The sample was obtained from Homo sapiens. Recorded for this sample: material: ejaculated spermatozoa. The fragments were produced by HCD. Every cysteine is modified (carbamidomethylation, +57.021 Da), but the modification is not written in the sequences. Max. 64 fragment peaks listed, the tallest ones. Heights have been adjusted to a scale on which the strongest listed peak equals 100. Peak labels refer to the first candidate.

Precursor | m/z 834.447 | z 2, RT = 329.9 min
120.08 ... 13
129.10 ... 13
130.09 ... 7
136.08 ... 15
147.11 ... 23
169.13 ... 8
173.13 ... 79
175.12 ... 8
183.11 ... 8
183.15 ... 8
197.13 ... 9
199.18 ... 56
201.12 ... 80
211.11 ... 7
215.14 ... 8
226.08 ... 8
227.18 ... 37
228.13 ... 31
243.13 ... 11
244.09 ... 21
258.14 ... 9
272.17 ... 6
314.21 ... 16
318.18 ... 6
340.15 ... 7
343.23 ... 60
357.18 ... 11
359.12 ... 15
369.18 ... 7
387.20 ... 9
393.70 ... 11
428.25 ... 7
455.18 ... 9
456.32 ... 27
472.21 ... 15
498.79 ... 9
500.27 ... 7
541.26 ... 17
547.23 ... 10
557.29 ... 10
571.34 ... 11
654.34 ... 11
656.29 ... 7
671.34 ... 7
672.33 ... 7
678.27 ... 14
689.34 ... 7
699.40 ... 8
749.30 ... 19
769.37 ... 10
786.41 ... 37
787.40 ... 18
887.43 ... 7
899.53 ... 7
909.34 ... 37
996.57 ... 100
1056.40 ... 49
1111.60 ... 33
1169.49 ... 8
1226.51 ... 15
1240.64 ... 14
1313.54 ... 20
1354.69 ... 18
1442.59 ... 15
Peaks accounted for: y1 +K = 147.11 | y3 +PV = 343.23 | y4 +L = 456.32 | y5 +D = 571.34 | y6 +Q = 699.40 | y9 +PLS = 996.57 | y9^2 = 498.79 | y10 +D = 1111.60 | y11 +E = 1240.64 | y12 +N = 1354.69 | b2 +SL = 201.12 | b3 +L = 314.21 | b4 +N = 428.25 | b5 +E = 557.29 | b7 +DP = 769.37 | y1-18 = 129.10 | y1-17 = 130.09 | b2-18 = 183.11 | a2 = 173.13 | internal-PV-28 = 169.13 | internal-PV = 197.13 | internal-LL-28 = 199.18 | internal-NE-18 = 226.08 | internal-LL = 227.18 | internal-LN = 228.13 | internal-NE = 244.09 | internal-LNE = 357.18 | internal-NED = 359.12 | internal-LNED = 472.21 | internal-PLSQD = 541.26 | internal-PLSQDL = 654.34
Putative IDs: {"SLLNEDPLSQDLPVK": "confident, 99%"}
Mods: none | Calculated mass: 1666.8778 Da | Share of listed intensity explained: 65% | Backbone bonds with an ion: 11 of 14 | Protein match: Cathepsin F (CTSF, Q9UBX1) | Location: 168-182 | Organism: Homo sapiens | Order taken from the database: S1-L2, L8-S9, P13-V14